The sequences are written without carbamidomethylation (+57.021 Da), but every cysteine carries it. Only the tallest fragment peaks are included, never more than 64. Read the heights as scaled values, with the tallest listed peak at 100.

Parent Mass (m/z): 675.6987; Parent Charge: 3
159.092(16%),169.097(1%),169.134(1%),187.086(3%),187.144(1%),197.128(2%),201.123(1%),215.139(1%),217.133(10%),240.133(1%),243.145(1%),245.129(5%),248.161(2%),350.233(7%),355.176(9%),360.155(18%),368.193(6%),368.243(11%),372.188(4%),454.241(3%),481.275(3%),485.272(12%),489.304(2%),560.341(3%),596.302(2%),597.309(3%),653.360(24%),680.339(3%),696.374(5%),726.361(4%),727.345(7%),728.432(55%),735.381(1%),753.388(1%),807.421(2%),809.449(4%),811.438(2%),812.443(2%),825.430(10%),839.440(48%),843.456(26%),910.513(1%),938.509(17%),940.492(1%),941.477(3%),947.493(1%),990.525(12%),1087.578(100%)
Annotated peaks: immonium W at 159.092, int PA at 169.097, int VP-CO at 169.134, int IT-CO at 187.144, int VP at 197.128, int IT at 215.139, int PF-CO at 217.133, int PAA at 240.133, b2 at 243.145, int PF at 245.129, y2 at 248.161, int PAW at 355.176, int PFD at 360.155, int PAAQ at 368.193, b3 at 372.188, int PAAQI at 481.275, b4 at 485.272, y4 at 489.304, y5 at 560.341, b6 at 653.360, y7 at 728.432, b7 at 839.440, y8 at 843.456, a8 at 910.513, b8 at 938.509, y9 at 990.525, y10 at 1087.578
Possible peptides: {"NKEIPAWVPFDPAAQITK": "high"}
Modified residues: none
Elemental formula: C95H145N23O26
Theoretical neutral mass: 2024.0731 Da
Intensity explained: 84%
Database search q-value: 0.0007
From protein: Zinc-alpha-2-glycoprotein (AZGP1, P25311)
Species: Homo sapiens
Precursor neutral mass: 2024.074 Da
Residues the ladder does not order: N1-K2, P5-A6, P12-A13, Q15-I16, T17-K18

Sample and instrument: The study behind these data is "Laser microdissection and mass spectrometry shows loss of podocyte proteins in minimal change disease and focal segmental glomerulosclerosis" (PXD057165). Sample source (organism): Homo sapiens. Experimental condition: material: kidney glomeruli (laser-microdissected, FFPE biopsy); clinical group: membranous nephropathy. Protease used: trypsin. Run on Q Exactive.